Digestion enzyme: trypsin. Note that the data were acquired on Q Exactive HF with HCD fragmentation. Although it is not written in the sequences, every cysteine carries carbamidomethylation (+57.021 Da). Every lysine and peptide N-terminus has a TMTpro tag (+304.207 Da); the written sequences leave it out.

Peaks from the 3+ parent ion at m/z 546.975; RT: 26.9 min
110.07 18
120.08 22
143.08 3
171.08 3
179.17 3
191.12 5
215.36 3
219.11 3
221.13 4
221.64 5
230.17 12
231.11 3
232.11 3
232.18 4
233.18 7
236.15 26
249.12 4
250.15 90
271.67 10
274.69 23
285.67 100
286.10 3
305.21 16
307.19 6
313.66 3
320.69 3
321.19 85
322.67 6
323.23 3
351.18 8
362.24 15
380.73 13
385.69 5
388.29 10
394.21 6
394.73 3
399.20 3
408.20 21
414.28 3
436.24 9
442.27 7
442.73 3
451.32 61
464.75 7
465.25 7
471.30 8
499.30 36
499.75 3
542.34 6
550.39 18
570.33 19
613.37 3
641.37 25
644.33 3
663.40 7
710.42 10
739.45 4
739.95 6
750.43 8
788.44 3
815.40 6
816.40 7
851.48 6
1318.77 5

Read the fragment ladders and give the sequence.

The uncharged mass of the precursor at m/z 546.975 (3+) is 1637.903 Da.

The y ladder begins at 19.018 (water plus a proton) and is read from the C-terminus:
y1 451.32: +432.30 = K(+304.21)
y3 663.40: +212.08 = a gap that could be D + P
y4 750.43: +87.03 = S
y5 851.48: +101.05 = T
MH+ minus the last y ion: 787.43 = a gap, left open

The b series goes from the N-terminus, and its starting value is a proton (1.007):
b1 362.24: +361.23 = G with the terminal +304.21
b2 499.30: +137.06 = H
b3 570.33: +71.03 = A
b4 641.37: +71.04 = A
b5 788.44: +147.07 = F

Sequence with mass gaps: GHAAFTS<212.08>K.

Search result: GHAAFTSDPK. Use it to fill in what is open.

- DP: calculated 212.080, observed 212.08
The whole peptide comes to 1637.902 Da, against 1637.903 measured.

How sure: 99%
Interpreted peaks: 285.67: b3++, 250.15: b2++, 321.19: b4++, 451.32: y1+, 499.30: b2+, 641.37: b4+, 274.69: y2++, 120.08: F immonium, 570.33: b3+, 110.07: H immonium, 305.21: whole tag, 362.24: b1+, 436.24: b6-H2O++, 750.43: y4+, 471.30: a2+, 663.40: y3+, 851.48: y5+, 542.34: a3+, 191.12: internal AF-CO, 249.12: internal FT, 221.13: internal FT-CO, 788.44: b5+, 394.73: b5++, 613.37: a4+, 231.11: internal FT-H2O, 219.11: internal AF, 143.08: internal AA